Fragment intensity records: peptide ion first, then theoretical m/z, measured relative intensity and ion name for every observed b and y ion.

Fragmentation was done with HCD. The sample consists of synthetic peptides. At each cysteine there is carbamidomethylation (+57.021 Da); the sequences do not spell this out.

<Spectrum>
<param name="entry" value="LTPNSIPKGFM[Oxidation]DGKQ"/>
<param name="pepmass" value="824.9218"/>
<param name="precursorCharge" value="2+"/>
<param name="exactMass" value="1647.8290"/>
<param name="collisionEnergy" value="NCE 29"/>
<mz>717.856 1023.493 1317.651 147.076 659.329 768.380 215.139 332.193 1434.705 512.250 612.308 626.351 798.345 1223.609 1136.577 275.171 447.220 669.330 1337.652 594.255 751.887 926.440</mz>
<relInt>100.0 52.3 42.0 17.0 12.5 10.2 9.1 9.1 8.0 6.8 6.8 5.7 5.7 5.7 4.5 3.4 3.4 3.4 2.3 1.1 1.1 1.1</relInt>
<ion>"y(13)++" "y(9)" "b(12)" "y(1)" "b(12)++" "y(14)++" "b(2)" "y(3)" "y(13)" "y(9)++" "y(11)++" "b(6)" "y(7)" "y(11)" "y(10)" "y(2)" "y(4)" "y(12)++" "y(12)" "y(5)" "b(14)++" "y(8)"</ion>
</Spectrum>

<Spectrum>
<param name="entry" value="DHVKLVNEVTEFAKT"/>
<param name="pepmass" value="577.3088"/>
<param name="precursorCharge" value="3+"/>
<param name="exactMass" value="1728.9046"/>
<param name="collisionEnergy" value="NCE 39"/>
<mz>253.093 352.162 248.160 319.198 466.266 468.251 593.341 696.356 692.409 120.066 480.257 935.495 595.309 346.708 806.452 403.730 517.785 568.309 795.425 1034.563</mz>
<relInt>100.0 48.0 34.0 10.0 10.0 9.0 9.0 8.0 7.0 6.0 6.0 6.0 4.0 3.0 3.0 2.0 2.0 2.0 2.0 1.0</relInt>
<ion>"b(2)" "b(3)" "y(2)" "y(3)" "y(4)" "b(8)++" "b(5)" "y(6)" "b(6)" "y(1)" "b(4)" "b(8)" "y(5)" "b(6)++" "b(7)" "b(7)++" "b(9)++" "b(10)++" "y(7)" "b(9)"</ion>
</Spectrum>

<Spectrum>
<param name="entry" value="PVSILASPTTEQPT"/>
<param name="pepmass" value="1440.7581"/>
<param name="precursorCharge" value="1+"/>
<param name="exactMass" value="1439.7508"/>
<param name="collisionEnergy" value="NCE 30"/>
<mz>773.368 668.398 397.245 581.366 284.160 510.329 1224.647 860.400 1096.589 765.451 217.118 345.177 197.128</mz>
<relInt>100.0 68.9 65.5 65.5 56.9 55.2 31.0 27.6 27.6 22.4 20.7 17.2 15.5</relInt>
<ion>"y(7)" "b(7)" "b(4)" "b(6)" "b(3)" "b(5)" "b(12)" "y(8)" "b(11)" "b(8)" "y(2)" "y(3)" "b(2)"</ion>
</Spectrum>